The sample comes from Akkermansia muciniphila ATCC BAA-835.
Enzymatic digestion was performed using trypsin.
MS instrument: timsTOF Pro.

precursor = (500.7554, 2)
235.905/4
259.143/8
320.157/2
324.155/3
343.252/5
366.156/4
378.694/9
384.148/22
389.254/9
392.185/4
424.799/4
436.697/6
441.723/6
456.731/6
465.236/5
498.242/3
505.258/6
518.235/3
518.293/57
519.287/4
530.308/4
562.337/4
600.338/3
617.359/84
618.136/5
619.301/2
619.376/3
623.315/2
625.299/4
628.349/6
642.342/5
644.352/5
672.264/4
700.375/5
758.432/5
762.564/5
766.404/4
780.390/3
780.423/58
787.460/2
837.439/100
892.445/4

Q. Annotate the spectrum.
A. 389.25 (y3) | 518.29 (y4) | 617.36 (y5) | 780.42 (y6) | 837.44 (y7) | 259.14 (y2-NH3) | 600.34 (y5-NH3) | 320.16 (internal GYV)

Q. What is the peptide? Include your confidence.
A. YGYVELTR
Assignment confidence: 99%

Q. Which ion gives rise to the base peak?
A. m/z 837.439 = y7; the last 7 residues (GYVELTR), charge 1+.

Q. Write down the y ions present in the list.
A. y3, y4, y5, y6 and y7.